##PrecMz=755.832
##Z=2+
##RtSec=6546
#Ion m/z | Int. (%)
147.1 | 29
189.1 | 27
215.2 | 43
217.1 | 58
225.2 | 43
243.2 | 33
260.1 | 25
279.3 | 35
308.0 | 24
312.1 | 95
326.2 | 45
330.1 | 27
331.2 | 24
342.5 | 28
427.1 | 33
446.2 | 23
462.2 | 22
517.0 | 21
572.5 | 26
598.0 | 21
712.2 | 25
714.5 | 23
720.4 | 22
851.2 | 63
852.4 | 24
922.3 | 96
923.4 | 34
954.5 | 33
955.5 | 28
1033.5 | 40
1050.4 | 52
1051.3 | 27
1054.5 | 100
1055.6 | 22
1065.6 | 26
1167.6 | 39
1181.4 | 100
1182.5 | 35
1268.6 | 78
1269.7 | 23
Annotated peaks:
y1 147.1
y3 462.2
y5 720.4
y6 851.2
y7 922.3
y8 1050.4
y9 1181.4
b2 217.1
b3 330.1
b3-H2O 312.1
a2 189.1
y6 isotope 852.4
y7 isotope 923.4
y8 isotope 1051.3
y9 isotope 1182.5
Match: DTIMQAMEEWEK
P(correct): 0.99
Mods: none
Formula: C64H99N15O23S2
Monoisotopic mass: 1509.6480 Da
Share of listed intensity explained: 45%
Cleavages seen: 8 of 11
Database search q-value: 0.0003
Source protein: Apolipoprotein B-100 (apoba, A0A8N7T7N7)
Precursor neutral mass: 1509.649 Da
Order not fixed by the main ion series: D1-T2, W10-E11

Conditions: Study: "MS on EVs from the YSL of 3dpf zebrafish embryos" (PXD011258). Sample origin: Danio rerio. The sample: material: extracellular vesicles. Protein digestion was performed with trypsin. Fragmentation was carried out by HCD, with LTQ Orbitrap as the instrument. Fragment tolerance: 0.5 m/z.